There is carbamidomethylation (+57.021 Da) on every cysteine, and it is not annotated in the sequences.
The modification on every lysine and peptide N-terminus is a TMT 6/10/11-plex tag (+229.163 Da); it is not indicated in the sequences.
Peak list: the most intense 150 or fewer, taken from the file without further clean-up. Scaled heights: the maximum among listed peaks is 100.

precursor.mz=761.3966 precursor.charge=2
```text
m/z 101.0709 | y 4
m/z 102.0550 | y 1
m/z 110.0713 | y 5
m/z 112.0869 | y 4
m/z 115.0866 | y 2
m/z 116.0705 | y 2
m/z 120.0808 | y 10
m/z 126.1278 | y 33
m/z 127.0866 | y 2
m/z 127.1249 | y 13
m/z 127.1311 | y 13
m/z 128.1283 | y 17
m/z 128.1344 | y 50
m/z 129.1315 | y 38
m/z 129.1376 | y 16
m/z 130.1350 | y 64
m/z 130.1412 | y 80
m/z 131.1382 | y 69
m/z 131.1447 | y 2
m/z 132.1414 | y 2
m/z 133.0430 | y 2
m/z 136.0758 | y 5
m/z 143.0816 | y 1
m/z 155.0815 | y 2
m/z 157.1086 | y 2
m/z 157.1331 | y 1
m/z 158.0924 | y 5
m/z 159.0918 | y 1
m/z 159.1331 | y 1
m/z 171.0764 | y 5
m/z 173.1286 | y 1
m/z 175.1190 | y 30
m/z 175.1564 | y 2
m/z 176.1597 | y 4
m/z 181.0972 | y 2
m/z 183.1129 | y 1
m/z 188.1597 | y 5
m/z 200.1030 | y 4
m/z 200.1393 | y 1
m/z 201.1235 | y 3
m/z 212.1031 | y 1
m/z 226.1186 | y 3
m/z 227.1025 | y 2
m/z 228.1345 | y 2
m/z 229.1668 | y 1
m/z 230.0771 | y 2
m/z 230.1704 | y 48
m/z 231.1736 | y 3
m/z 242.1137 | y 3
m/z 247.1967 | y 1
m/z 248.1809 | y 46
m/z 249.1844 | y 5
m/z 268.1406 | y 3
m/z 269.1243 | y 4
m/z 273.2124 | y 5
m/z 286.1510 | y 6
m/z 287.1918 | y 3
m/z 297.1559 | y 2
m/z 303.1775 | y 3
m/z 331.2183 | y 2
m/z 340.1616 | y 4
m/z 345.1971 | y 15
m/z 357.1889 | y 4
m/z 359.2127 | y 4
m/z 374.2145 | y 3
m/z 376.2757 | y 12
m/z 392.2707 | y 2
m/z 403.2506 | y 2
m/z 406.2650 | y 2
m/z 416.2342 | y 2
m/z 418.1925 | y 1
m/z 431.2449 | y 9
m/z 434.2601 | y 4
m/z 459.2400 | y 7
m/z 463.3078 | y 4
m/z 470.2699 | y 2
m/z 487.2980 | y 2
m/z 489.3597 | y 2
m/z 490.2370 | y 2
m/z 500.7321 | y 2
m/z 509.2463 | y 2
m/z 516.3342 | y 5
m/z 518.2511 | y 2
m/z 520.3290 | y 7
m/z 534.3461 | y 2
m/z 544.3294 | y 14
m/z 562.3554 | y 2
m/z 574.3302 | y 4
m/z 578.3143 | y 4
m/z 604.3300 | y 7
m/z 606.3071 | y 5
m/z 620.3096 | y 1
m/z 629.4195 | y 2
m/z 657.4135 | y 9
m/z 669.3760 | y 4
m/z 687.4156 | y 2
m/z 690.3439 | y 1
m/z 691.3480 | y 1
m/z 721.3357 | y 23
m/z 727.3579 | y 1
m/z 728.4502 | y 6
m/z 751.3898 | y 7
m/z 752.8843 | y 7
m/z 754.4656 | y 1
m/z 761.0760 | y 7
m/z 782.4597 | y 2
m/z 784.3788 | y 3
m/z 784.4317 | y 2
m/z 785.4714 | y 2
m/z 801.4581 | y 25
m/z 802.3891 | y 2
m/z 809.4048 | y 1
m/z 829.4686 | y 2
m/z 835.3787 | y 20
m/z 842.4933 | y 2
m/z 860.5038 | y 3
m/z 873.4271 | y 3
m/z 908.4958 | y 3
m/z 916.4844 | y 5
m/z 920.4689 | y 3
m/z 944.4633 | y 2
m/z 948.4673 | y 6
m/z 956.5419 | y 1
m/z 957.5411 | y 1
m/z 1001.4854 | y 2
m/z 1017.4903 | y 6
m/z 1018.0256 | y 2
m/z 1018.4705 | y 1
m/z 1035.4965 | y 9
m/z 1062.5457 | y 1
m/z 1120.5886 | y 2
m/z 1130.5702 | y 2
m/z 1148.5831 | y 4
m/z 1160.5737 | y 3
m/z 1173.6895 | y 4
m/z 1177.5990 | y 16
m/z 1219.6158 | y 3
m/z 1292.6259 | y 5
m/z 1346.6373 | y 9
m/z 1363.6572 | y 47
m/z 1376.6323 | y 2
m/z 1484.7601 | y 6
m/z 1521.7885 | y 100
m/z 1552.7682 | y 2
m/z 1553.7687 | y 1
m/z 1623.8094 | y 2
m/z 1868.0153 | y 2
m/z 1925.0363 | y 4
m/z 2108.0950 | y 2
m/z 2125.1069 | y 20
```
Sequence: DNFDNISLAQR - 0.99
Mods: only the fixed ones
Formula: C62[13C]4H105N18[15N]O22
Calculated monoisotopic mass: 1520.7786 Da
Precursor error: +0.0 ppm
Bond coverage: 10 of 10
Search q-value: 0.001
Protein: Clathrin heavy chain 1 (CLTC, Q00610)
Position in protein: 1488-1498
Taxon: Homo sapiens
Termini: one end was not made by the enzyme
Order not fixed by the main ion series: none
Fragment ions: 1521.7885 = precursor, 130.1412 = tag reporter, 131.1382 = tag reporter, 130.1350 = tag reporter, 128.1344 = tag reporter, 230.1704 = whole tag, 129.1315 = tag reporter, 126.1278 = tag reporter, 175.1190 = y1, 801.4581 = y7, 721.3357 = b4, 835.3787 = b5, 128.1283 = tag reporter, 1177.5990 = y10, 129.1376 = tag reporter, 345.1971 = b1, 127.1311 = tag reporter, 127.1249 = tag reporter, 120.0808 = F immonium, 431.2449 = a2, 1035.4965 = b7, 752.8843 = precursor-17(2+), 459.2400 = b2, 286.1510 = y2-17, 948.4673 = b6, 1017.4903 = b7-18, 916.4844 = y8, 158.0924 = y1-17, 606.3071 = b3, 574.3302 = y5, 101.0709 = Q immonium, 578.3143 = a3, 112.0869 = R-17 immonium, 1148.5831 = b8, 357.1889 = y3-17, 231.1736 = whole tag 13C, 374.2145 = y3, 303.1775 = y2, 920.4689 = a6, 1219.6158 = b9, 1160.5737 = y10-17, 1130.5702 = b8-18, 487.2980 = y4, 687.4156 = y6, 470.2699 = y4-17, 784.4317 = y7-17, 132.1414 = tag reporter 13C, 157.1086 = y1-18, 131.1447 = tag reporter, 1120.5886 = a8, 1018.4705 = b7-17

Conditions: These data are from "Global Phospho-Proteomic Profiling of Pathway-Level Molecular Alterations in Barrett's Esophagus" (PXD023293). Species: Homo sapiens. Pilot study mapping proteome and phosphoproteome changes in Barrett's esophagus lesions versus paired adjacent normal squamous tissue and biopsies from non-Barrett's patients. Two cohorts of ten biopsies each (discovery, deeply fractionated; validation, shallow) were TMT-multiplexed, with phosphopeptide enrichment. Conditions of this sample: material: esophageal biopsy; multiplexed: Barrett's esophagus, paired adjacent normal and non-Barrett's control biopsies. Protein cleavage by trypsin. The mass spectrometer was Q Exactive HF-X. Fragment m/z values are singly charged equivalents where a charge could be assigned, and as recorded otherwise.